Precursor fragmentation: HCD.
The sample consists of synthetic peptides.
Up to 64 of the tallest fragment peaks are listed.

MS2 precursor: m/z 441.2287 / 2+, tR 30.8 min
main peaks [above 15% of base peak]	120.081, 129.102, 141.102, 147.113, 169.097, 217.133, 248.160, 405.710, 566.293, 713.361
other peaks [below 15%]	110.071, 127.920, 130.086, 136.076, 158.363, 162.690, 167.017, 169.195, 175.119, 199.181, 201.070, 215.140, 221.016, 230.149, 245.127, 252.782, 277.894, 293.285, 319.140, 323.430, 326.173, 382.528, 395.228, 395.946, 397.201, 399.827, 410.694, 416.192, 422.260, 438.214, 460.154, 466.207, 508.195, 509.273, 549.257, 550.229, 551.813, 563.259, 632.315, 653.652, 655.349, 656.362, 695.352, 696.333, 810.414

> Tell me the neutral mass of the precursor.
It comes to 880.443 Da, via (m/z − 1.00728) × 2.

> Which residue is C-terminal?
It is lysine (K).

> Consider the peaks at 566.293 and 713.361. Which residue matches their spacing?
Taking the difference yields 147.068, in agreement with phenylalanine (F), residue mass 147.068.

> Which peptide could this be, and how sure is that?
- APFGNFTK, 0.99

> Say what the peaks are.
713.361,y6
405.710,y7++
566.293,y5
141.102,a2
217.133,internal PF-CO
169.097,b2
120.081,immonium F
147.113,y1
248.160,y2
129.102,y1-H2O
319.140,internal FGN
130.086,y1-NH3
810.414,y7
696.333,y6-NH3
245.127,internal PF
509.273,y4
395.228,y3
695.352,y6-H2O
416.192,internal PFGN
397.201,y7-NH3++
230.149,y2-H2O
563.259,internal PFGNF
466.207,internal FGNF